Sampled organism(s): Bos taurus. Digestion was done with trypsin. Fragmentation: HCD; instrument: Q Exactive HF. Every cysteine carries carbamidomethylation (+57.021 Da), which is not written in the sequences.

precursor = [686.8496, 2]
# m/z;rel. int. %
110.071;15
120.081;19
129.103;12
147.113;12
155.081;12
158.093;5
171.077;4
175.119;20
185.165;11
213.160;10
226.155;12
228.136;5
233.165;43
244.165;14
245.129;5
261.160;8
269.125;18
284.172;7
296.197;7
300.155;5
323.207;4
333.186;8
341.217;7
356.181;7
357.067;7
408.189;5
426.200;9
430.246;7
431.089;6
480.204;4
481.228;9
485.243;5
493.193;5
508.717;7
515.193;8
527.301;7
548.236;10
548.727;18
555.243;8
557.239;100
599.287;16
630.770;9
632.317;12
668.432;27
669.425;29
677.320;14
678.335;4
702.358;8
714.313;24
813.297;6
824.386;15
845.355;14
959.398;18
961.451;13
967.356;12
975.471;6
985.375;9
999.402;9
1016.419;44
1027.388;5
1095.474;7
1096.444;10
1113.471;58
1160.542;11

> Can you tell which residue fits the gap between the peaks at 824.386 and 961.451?
The residue mass of histidine (H) is 137.059, which matches the gap of 137.065.

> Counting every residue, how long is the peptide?
The peptide has 13 residues.

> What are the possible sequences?
VLAQHFSAADASR
Assignment confidence: firm, 98%
Not ruled out: none in contention

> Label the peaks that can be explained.
110.071 imm. H | 120.081 imm. F | 158.093 y(1)-NH3 | 175.119 y(1) | 185.165 a(2) | 213.160 b(2) | 333.186 y(3) | 481.228 y(9)++ | 677.320 y(7) | 678.335 precursor-NH3++ | 824.386 y(8) | 961.451 y(9) | 1160.542 y(11)